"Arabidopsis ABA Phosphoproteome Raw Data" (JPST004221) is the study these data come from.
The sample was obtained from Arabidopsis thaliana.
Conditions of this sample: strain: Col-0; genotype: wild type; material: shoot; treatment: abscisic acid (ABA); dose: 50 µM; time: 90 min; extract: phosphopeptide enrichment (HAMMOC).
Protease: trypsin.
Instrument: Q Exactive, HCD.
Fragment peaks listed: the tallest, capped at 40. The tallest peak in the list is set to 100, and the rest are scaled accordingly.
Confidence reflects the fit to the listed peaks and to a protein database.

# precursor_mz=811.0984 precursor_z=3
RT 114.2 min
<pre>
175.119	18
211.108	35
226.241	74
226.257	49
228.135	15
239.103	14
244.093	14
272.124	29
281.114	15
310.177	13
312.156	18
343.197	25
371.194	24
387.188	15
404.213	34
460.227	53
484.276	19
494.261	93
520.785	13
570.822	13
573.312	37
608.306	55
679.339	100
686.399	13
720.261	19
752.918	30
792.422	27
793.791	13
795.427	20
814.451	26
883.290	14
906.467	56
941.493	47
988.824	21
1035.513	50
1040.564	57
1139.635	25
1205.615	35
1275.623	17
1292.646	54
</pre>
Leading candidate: VGDVIESIQVVSGLENLANPSYK (prob. 99%)
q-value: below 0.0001
Observed mass: 2430.273 Da
Residues whose order the peaks leave open: V1-D3, E6-Q9, G13-L14, P20-S21, Y22-K23
Peak identities: 679.339 -> y6 | 494.261 -> y4 | 1040.564 -> b10 | 906.467 -> y8 | 608.306 -> y5 | 1292.646 -> y12 | 1035.513 -> y9 | 941.493 -> b9 | 1205.615 -> y11 | 272.124 -> b3 | 792.422 -> y7 | 1139.635 -> b11 | 343.197 -> a4 | 371.194 -> b4 | 795.427 -> b8-H2O | 484.276 -> b5 | 1275.623 -> y12-NH3 | 228.135 -> QV internal | 387.188 -> SGLE internal | 244.093 -> EN internal | 310.177 -> y2